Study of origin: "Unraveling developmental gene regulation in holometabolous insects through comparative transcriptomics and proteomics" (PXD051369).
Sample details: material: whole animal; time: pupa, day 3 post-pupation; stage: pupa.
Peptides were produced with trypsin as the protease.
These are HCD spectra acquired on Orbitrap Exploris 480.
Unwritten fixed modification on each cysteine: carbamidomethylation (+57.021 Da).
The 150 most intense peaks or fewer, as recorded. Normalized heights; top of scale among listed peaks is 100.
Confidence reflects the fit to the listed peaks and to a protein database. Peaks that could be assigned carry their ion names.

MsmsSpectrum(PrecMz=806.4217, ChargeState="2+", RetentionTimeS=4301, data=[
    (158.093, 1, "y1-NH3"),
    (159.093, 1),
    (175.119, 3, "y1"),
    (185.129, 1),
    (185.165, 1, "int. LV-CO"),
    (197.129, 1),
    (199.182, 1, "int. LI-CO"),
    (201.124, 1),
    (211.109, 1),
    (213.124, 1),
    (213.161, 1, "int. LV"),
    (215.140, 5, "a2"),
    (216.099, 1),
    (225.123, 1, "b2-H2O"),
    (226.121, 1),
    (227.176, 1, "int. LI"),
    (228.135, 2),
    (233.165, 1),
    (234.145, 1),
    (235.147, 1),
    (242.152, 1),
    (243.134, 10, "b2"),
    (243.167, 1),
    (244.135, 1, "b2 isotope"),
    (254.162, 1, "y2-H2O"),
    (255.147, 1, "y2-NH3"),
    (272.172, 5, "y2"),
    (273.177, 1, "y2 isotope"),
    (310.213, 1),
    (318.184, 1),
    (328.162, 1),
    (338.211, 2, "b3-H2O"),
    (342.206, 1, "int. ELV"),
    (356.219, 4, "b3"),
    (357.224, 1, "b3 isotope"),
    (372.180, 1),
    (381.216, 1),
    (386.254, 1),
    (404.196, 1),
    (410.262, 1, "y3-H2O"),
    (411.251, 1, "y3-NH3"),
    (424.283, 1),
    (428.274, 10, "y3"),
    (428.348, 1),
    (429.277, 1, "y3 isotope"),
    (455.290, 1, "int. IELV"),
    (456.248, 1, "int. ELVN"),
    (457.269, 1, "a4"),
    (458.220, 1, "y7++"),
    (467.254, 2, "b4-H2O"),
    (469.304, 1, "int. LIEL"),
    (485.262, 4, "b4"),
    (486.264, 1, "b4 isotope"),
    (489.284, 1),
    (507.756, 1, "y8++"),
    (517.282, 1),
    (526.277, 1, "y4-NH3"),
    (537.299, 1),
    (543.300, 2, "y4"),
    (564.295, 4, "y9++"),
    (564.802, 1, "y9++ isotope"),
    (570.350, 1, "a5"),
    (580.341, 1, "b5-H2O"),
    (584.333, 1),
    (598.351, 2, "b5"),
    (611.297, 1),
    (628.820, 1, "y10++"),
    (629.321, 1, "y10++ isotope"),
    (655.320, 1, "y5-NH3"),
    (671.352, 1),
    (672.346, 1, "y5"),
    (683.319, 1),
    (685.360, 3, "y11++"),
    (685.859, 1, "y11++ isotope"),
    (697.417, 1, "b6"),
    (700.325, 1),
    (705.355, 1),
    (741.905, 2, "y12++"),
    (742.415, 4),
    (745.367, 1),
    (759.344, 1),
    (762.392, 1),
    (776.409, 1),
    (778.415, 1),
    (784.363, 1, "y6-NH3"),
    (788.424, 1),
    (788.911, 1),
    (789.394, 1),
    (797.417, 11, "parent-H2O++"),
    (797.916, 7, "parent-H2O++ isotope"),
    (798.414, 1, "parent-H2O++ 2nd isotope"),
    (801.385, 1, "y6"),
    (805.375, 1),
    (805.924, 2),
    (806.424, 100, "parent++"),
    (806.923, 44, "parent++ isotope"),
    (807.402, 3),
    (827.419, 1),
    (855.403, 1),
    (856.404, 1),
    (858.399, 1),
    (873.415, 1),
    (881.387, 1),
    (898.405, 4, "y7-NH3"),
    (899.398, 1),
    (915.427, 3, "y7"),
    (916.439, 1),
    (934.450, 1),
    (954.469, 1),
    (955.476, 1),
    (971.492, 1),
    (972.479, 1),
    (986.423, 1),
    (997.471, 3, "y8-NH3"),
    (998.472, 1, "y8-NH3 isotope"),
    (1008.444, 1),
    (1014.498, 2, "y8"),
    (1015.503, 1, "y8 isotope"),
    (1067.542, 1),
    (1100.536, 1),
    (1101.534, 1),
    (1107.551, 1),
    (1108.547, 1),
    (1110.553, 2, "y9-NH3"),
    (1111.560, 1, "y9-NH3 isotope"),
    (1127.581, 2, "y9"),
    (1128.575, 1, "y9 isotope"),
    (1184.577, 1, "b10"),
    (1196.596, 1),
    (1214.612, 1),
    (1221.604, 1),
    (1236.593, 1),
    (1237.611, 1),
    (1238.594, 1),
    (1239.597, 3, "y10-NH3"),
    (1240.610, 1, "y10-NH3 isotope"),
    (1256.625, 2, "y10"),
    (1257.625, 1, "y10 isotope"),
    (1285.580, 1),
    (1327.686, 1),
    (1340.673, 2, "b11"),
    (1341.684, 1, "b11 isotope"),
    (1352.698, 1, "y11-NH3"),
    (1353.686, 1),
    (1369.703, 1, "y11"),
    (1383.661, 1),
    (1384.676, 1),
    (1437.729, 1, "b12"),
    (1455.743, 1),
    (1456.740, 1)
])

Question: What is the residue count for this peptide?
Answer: Peptide length = 13 residues.

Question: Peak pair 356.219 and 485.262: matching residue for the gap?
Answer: Taking the difference yields 129.043, in agreement with glutamate (E), residue mass 129.043.

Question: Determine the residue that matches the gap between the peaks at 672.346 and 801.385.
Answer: The difference is 129.039, which corresponds to glutamate (E), residue mass 129.043.

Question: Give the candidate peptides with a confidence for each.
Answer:
- ELIELVNEEDRPR: near certain, 99%

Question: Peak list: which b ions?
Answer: b2, b3, b4, b5, b6, b10, b11 and b12.

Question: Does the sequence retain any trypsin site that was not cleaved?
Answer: No missed sites.

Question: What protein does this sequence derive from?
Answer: Nesprin-1 (A0A8R2LZE5), residues 1108 to 1120; it is shared, with other genes numbering 8.

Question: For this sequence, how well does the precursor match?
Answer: The mass error is +1.5 ppm, as the calculated m/z is 806.4205.